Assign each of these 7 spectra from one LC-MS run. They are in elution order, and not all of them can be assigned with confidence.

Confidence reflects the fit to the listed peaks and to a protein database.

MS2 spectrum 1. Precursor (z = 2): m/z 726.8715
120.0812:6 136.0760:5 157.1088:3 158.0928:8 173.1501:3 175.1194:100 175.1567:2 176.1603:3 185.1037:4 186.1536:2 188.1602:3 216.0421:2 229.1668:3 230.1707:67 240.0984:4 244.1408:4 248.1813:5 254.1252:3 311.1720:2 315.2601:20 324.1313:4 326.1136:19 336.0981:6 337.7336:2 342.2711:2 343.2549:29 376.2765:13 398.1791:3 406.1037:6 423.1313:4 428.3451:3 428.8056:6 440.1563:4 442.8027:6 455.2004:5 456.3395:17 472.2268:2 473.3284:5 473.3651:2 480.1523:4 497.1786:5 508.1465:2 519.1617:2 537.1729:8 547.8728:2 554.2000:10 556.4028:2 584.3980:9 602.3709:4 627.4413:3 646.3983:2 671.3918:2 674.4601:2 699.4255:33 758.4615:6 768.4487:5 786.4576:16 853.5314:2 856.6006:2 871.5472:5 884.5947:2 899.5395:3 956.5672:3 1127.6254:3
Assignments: [(157.1088, "y1-H2O+"), (158.0928, "y1-NH3+"), (175.1194, "y1+"), (230.1707, "tag ion"), (315.2601, "a1+"), (326.1136, "y2+"), (343.2549, "b1+"), (423.1313, "y3-NH3+"), (428.3451, "a2+"), (440.1563, "y3+"), (456.3395, "b2+"), (480.1523, "y4-NH3+"), (497.1786, "y4+"), (537.1729, "y5-NH3+"), (554.2000, "y5+"), (556.4028, "a3+"), (584.3980, "b3+"), (699.4255, "b4+"), (758.4615, "a5+"), (768.4487, "b5-H2O+"), (786.4576, "b5+"), (871.5472, "a6+"), (899.5395, "b6+"), (956.5672, "b7+"), (1127.6254, "b9+")]
Plausible peptides:
1. [+229.1629]-ILQDSLGGNC[+47.9847]R - 90%
Mods: a TMT 6/10/11-plex tag on the N-terminus and trioxidation on C10

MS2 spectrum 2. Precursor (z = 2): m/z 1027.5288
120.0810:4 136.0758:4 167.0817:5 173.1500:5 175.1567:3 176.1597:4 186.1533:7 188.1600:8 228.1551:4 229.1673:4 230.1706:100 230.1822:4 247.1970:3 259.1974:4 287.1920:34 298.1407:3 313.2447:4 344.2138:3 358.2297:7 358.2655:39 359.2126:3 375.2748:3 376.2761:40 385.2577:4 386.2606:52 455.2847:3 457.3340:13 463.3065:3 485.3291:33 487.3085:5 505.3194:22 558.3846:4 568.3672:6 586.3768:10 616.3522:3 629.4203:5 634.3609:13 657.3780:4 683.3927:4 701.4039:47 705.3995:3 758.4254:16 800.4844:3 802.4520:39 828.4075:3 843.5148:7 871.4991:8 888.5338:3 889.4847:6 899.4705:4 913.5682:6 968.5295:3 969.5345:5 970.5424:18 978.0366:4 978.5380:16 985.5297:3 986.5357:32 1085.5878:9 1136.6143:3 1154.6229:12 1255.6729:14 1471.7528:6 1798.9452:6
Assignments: [(230.1706, "tag ion"), (259.1974, "a1+"), (287.1920, "b1+"), (298.1407, "PAE internal"), (358.2655, "a2+"), (376.2761, "y1+"), (386.2606, "b2+"), (457.3340, "a3+"), (485.3291, "b3+"), (487.3085, "y2-H2O+"), (505.3194, "y2+"), (568.3672, "b4-H3PO4+"), (616.3522, "y3-H2O+"), (634.3609, "y3+"), (683.3927, "b5-H3PO4+"), (705.3995, "y4+"), (802.4520, "y5+"), (889.4847, "y6+"), (968.5295, "b8-H3PO4+"), (970.5424, "y7-H2O+"), (978.5380, "p-H3PO4++"), (1154.6229, "b10-H3PO4+"), (1255.6729, "y10-H2O+"), (1471.7528, "y12-H3PO4+")]
Plausible peptides:
1. [+229.1629]-GVVT[+79.9663]N[+0.9840]GLDVSPAEEK[+229.1629] - 90%
Mods: a TMT 6/10/11-plex tag on the N-terminus, phosphorylation on T4, deamidation on N5 and a TMT 6/10/11-plex tag on K15
Species: Mus musculus

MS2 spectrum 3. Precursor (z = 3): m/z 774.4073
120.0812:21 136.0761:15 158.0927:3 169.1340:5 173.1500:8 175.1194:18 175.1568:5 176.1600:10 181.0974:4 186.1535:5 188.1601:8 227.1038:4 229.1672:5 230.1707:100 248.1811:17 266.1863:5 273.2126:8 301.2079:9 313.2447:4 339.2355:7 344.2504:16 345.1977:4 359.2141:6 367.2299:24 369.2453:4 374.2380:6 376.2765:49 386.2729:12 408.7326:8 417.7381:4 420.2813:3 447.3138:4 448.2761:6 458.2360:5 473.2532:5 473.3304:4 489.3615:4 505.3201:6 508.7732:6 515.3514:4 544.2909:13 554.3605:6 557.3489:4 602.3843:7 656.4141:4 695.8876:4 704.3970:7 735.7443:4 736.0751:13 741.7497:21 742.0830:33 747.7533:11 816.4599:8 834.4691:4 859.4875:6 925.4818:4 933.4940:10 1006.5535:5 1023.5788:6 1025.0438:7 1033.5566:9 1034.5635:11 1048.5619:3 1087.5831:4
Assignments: [(120.0812, "Imm-F"), (230.1707, "tag ion"), (374.2380, "y4++"), (376.2765, "y1+"), (386.2729, "b1+"), (408.7326, "b5-H3PO4++"), (473.2532, "b6-H3PO4++"), (508.7732, "b7-H3PO4++"), (515.3514, "y2-NH3+"), (544.2909, "b8-H3PO4++"), (554.3605, "b3-H3PO4+"), (602.3843, "y3-NH3+"), (695.8876, "y10-NH3++"), (704.3970, "y10++"), (741.7497, "p-H3PO4+++"), (742.0830, "p-H3PO4+++ iso1"), (816.4599, "b5-H3PO4+"), (859.4875, "y5-NH3+"), (1006.5535, "y6-NH3+"), (1023.5788, "y6+"), (1087.5831, "b8-H3PO4+")]
Plausible peptides:
1. [+229.1629]-RVS[+79.9663]FN[+0.9840]EAALFEQSRK[+229.1629] - 65%

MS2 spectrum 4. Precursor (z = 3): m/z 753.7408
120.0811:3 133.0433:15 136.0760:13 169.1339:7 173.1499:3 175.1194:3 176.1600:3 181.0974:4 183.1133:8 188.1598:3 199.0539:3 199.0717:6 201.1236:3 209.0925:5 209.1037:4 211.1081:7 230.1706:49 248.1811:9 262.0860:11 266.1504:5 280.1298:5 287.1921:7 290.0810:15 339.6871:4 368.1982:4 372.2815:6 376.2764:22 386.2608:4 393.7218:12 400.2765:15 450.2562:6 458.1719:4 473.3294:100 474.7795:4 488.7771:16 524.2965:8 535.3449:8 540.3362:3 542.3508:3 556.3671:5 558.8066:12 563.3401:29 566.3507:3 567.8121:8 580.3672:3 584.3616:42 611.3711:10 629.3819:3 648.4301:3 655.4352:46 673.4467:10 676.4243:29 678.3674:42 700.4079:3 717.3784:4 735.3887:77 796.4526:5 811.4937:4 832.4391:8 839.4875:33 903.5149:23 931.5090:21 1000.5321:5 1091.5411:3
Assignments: [(136.0760, "Imm-Y"), (230.1706, "tag ion"), (376.2764, "y1+"), (450.2562, "b2+"), (473.3294, "y2+"), (488.7771, "b6++"), (524.2965, "b7++"), (535.3449, "a3+"), (542.3508, "y3-H3PO4+"), (558.8066, "b8-H2O++"), (563.3401, "b3+"), (567.8121, "b8++"), (629.3819, "y4-H3PO4+"), (648.4301, "a4+"), (676.4243, "b4+"), (811.4937, "a5+"), (839.4875, "b5+")]
Plausible peptides:
1. [+229.1629]-YGLIYHASLVGQSS[+79.9663]PK[+229.1629] with an M+1 precursor - 80%
2. [+229.1629]-YGLIYHASLVGQS[+79.9663]SPK[+229.1629] with an M+1 precursor - 10%
3. [+229.1629]-YGLIYHAS[+79.9663]LVGQSSPK[+229.1629] with an M+1 precursor - 5%
Species: Mus musculus

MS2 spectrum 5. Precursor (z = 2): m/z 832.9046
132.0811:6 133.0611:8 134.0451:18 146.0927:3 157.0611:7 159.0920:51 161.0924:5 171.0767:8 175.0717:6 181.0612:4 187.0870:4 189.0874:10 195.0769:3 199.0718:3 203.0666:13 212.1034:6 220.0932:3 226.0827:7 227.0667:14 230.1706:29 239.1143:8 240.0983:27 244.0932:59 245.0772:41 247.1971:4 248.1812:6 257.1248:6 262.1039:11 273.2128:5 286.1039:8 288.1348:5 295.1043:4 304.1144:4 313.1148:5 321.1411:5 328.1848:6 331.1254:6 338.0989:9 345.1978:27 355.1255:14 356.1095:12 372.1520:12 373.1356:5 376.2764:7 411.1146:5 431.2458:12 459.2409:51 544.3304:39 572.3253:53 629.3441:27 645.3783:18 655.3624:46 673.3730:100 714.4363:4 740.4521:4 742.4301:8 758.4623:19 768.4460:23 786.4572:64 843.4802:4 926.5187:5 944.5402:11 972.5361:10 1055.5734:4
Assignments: [(134.0451, "y1+"), (159.0920, "Imm-W"), (161.0924, "TS-CO internal"), (171.0767, "TS-H2O internal"), (175.0717, "SD-CO internal"), (189.0874, "TS internal"), (203.0666, "SD internal"), (230.1706, "tag ion"), (244.0932, "y2-H2O+"), (245.0772, "y2-NH3+"), (257.1248, "QQ internal"), (262.1039, "y2+"), (286.1039, "TSD-H2O internal"), (288.1348, "WT internal"), (304.1144, "TSD internal"), (313.1148, "SDQ-H2O internal"), (331.1254, "SDQ internal"), (345.1978, "b1+"), (372.1520, "y3-H2O+"), (373.1356, "y3-NH3+"), (431.2458, "a2+"), (459.2409, "b2+"), (544.3304, "a3+"), (572.3253, "b3+"), (645.3783, "a4+"), (655.3624, "b4-H2O+"), (673.3730, "b4+"), (758.4623, "a5+"), (768.4460, "b5-H2O+"), (786.4572, "b5+"), (944.5402, "a6+"), (972.5361, "b6+"), (1055.5734, "b7-H2O+")]
Plausible peptides:
1. [+229.1629]-DNLTLWTSDQQD - 99%
Mods: a TMT 6/10/11-plex tag on the N-terminus

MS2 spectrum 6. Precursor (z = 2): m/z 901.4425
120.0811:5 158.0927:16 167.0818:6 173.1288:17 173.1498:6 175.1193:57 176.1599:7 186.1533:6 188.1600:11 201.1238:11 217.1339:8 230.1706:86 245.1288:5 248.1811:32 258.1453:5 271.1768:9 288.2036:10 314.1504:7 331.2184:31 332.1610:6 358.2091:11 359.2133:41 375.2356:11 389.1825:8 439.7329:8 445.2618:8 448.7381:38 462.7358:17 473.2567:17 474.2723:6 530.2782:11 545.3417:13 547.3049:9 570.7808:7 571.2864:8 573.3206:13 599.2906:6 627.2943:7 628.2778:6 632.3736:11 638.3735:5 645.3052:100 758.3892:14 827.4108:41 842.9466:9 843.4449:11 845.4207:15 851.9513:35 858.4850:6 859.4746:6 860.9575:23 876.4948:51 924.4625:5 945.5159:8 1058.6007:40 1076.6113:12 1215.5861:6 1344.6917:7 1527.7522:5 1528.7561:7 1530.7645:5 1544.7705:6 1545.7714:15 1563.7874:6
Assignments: [(120.0811, "Imm-F"), (158.0927, "y1-NH3+"), (173.1288, "IS-CO internal"), (175.1193, "y1+"), (201.1238, "IS internal"), (217.1339, "PF-CO internal"), (230.1706, "tag ion"), (245.1288, "PF internal"), (258.1453, "SGI internal"), (271.1768, "y2-NH3+"), (288.2036, "y2+"), (314.1504, "PFS-H2O internal"), (331.2184, "a1+"), (332.1610, "PFS internal"), (358.2091, "y3-NH3+"), (359.2133, "b1+"), (375.2356, "y3+"), (389.1825, "PFSG internal"), (445.2618, "a2+"), (473.2567, "b2+"), (530.2782, "b3+"), (545.3417, "y5+"), (627.2943, "b4-H2O+"), (628.2778, "b4-NH3+"), (632.3736, "y6+"), (645.3052, "b4+"), (758.3892, "b5+"), (827.4108, "b6-H3PO4+"), (851.9513, "p-H3PO4++"), (858.4850, "y8-H2O+"), (859.4746, "y8-NH3+"), (876.4948, "y8+"), (924.4625, "b7-H3PO4+"), (945.5159, "y9-H3PO4+"), (1058.6007, "y10-H3PO4+"), (1215.5861, "b10-H3PO4+"), (1344.6917, "y13-H3PO4+")]
Plausible peptides:
1. [+229.1629]-ENGDLS[+79.9663]PFSGISLR with an M+1 precursor - 99%
Mods: a TMT 6/10/11-plex tag on the N-terminus and phosphorylation on S6
Species: Mus musculus

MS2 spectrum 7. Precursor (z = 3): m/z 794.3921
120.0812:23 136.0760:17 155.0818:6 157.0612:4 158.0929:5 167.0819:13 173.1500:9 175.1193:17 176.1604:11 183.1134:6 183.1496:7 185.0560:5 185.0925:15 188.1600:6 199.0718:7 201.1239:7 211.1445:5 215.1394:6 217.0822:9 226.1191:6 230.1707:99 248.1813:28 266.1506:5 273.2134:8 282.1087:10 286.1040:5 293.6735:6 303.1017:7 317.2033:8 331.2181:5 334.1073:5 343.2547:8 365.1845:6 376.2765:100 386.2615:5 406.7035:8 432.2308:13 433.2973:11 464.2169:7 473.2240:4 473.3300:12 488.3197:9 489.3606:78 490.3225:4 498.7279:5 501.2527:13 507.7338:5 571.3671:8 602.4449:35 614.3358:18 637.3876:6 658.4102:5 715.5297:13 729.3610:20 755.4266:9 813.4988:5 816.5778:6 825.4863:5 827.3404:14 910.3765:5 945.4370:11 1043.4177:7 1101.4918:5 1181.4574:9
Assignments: [(199.0718, "DT-H2O internal"), (215.1394, "TL internal"), (217.0822, "DT internal"), (230.1707, "tag ion"), (317.2033, "b1+"), (334.1073, "SMD internal"), (376.2765, "y1+"), (432.2308, "b2+"), (489.3606, "y2+"), (501.2527, "b3-H3PO4+"), (602.4449, "y3+"), (614.3358, "b4-H3PO4+"), (715.5297, "y4+"), (729.3610, "b5-H3PO4+"), (816.5778, "y5+"), (827.3404, "b5+"), (910.3765, "b6-H2O+"), (945.4370, "b7-H3PO4+"), (1043.4177, "b7+")]
Plausible peptides:
1. [+229.1629]-SDS[+79.9663]LDTDSSMDTTLILK[+229.1629] with an M+1 precursor - 99%
Mods: a TMT 6/10/11-plex tag on the N-terminus, phosphorylation on S3 and a TMT 6/10/11-plex tag on K17
Species: Mus musculus

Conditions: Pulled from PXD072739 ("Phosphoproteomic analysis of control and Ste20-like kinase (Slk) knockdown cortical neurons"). The sample under study is from Mus musculus. The study asks which phosphorylation sites in mouse cortical neurons depend on the kinase SLK. Cultured neurons were transduced with control or shRNA against Slk lentivirus (5 replicates each), TMT10plex-labelled, combined, phospho-enriched and fractionated, so each run holds all conditions mixed. Protease for the digest: trypsin. MS/MS on Q Exactive, fragmentation by HCD.